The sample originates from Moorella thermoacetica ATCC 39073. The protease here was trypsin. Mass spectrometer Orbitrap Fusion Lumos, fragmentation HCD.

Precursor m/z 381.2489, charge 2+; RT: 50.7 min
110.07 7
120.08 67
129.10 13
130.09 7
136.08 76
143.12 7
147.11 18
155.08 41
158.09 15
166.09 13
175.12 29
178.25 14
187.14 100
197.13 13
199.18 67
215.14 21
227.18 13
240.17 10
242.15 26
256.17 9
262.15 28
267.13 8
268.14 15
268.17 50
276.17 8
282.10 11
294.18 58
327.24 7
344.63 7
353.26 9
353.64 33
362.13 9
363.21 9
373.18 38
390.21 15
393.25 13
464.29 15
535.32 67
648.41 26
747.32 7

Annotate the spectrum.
{"147.11": "y1", "294.18": "y2", "393.25": "y3", "464.29": "y4", "535.32": "y5", "268.17": "y5++", "648.41": "y6", "227.18": "b2", "129.10": "y1-H2O", "130.09": "y1-NH3", "276.17": "y2-H2O", "199.18": "a2", "242.15": "internal AAV", "256.17": "internal LAA", "120.08": "F immonium"}

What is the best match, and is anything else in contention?
1. LLAAVFK (99%)

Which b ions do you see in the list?
b2.

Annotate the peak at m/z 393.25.
The signal at m/z 393.25 is annotated y3: the last 3 residues (VFK), charge 1+.